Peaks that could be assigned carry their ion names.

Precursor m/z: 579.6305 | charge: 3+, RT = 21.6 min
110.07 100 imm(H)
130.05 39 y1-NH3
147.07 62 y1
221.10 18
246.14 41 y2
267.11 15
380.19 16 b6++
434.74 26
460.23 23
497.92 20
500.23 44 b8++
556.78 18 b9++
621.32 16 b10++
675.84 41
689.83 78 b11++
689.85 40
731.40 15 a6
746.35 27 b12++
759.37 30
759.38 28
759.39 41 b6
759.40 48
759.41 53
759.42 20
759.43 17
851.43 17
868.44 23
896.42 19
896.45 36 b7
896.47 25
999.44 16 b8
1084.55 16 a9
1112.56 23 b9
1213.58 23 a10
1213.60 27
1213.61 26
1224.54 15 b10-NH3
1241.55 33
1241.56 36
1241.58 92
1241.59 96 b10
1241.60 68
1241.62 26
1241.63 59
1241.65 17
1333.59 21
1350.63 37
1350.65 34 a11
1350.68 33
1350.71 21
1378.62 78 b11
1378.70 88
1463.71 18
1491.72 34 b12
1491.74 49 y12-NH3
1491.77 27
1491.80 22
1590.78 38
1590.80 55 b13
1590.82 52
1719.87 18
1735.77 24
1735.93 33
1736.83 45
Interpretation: NNRFLNHCLEHLVQ (99%)
Error: +6.9 ppm | Bond coverage: 8 of 13 | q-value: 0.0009 | Protein match: Cytokine receptor common subunit gamma (IL2RG, P31785) | Residues: 175-188 | Organism: Homo sapiens | Precursor neutral mass: 1735.870 Da

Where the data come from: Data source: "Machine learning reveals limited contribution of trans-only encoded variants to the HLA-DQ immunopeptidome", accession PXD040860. The sample was sourced from Homo sapiens. Protease: none. Acquisition instrument: TripleTOF 5600.